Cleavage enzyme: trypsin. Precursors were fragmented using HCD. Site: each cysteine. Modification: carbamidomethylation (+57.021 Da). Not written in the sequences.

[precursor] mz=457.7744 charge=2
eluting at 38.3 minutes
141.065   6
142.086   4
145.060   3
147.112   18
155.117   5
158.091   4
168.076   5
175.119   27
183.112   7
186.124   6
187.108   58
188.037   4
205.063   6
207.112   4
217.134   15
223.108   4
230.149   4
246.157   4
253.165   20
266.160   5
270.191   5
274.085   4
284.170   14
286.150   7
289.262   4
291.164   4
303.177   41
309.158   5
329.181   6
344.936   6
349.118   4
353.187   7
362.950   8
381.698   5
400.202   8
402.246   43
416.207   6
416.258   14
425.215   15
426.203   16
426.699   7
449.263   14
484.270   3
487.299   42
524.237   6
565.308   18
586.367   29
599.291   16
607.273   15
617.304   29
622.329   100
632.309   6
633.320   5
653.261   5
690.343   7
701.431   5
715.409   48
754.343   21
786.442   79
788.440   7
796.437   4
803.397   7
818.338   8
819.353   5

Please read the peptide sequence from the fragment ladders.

The uncharged mass of the precursor at m/z 457.7744 (2+) is 913.534 Da.

y series, C-terminal end first, starting from the mass of water plus a proton (19.018):
y1 175.119: +156.101 = R
y 303.177: +128.058 = a gap (could be Q, or A + G, in either order)
y 416.258: +113.081 = L/I
y 487.299: +71.041 = A
y 586.367: +99.068 = V
y 715.409: +129.042 = E
y 786.442: +71.033 = A
Subtract the last y ion from the whole peptide (MH+): 128.10 = K

These singly charged ions give only part of the sequence: KAEVAL[128.058]R. L is written for L/I.

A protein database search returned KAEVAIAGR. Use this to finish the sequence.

- AG: calculated 128.059, observed 128.058
The whole peptide comes to 913.535 Da, against 913.534 measured.

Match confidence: almost certain, 99%
Fragment annotation:
y1-NH3+	158.091
y1+	175.119
b2-NH3+	183.112
y3-NH3+	286.150
y3+	303.177
b3+	329.181
y4+	416.258
precursor-NH3++	449.263
y5+	487.299
y6+	586.367
y7+	715.409
y8+	786.442